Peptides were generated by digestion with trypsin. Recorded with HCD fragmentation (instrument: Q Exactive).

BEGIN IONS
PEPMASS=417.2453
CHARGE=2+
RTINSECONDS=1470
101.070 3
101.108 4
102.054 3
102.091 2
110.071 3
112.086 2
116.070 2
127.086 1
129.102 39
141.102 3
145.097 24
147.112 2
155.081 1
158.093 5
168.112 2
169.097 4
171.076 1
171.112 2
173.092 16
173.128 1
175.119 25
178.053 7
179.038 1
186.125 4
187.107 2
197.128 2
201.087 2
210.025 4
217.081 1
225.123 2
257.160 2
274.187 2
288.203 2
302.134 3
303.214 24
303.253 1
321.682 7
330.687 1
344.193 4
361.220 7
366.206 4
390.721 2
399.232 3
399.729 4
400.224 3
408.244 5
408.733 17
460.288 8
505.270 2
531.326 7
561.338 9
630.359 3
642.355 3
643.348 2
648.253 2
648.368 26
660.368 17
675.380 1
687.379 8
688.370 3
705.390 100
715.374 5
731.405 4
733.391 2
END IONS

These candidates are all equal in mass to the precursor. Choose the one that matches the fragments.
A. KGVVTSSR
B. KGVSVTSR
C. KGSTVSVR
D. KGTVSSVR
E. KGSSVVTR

C fits best. Totals of matched b and y ions: 4 for A, 4 for B, 8 for C, 6 for D and 5 for E.

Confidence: firm
Identified fragments: 705.390 = y(7) | 648.368 = y(6) | 175.119 = y(1) | 408.733 = prec-NH3 2+ | 561.338 = y(5) | 460.288 = y(4) | 687.379 = y(7)-H2O | 361.220 = y(3) | 158.093 = y(1)-NH3 | 408.244 = prec-H2O 2+ | 186.125 = b(2) | 169.097 = b(2)-NH3 | 101.108 = a(1) | 344.193 = y(3)-NH3 | 688.370 = y(7)-NH3 | 630.359 = y(6)-H2O | 187.107 = internal VS | 168.112 = b(2)-H2O | 112.086 = Imm-R-NH3 | 274.187 = y(2) | 257.160 = y(2)-NH3